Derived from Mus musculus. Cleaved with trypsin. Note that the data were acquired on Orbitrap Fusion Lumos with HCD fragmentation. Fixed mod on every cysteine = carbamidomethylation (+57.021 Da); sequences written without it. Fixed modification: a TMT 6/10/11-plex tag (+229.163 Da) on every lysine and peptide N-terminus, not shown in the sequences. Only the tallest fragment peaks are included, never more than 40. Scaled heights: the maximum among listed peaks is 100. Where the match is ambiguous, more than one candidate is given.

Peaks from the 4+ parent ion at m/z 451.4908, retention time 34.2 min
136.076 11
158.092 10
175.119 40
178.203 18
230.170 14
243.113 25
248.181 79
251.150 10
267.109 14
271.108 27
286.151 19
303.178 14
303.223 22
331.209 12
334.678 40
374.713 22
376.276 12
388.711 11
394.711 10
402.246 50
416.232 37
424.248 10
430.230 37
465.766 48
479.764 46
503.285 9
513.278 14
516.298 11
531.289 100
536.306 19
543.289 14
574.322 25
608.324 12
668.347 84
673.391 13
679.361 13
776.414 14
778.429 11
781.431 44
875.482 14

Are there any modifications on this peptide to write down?
Yes. Present: oxidation on M1.

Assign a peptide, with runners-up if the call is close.
M(ox)PYTNAVIHEVQR (high, 99%)

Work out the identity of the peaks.
531.29 y4, 668.35 y5, 402.25 y3, 781.43 y6, 334.68 y5²⁺, 175.12 y1, 286.15 y2-NH3, 230.17 tag ion, 513.28 y4-H2O, 267.11 int. HE, 303.18 y2, 136.08 imm Y, 158.09 y1-NH3, 251.15 int. IH

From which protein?
Cytochrome P450 2D11 (Cyp2d11, P24457), residues 356 to 368; the same sequence is also encoded elsewhere (other genes: 10).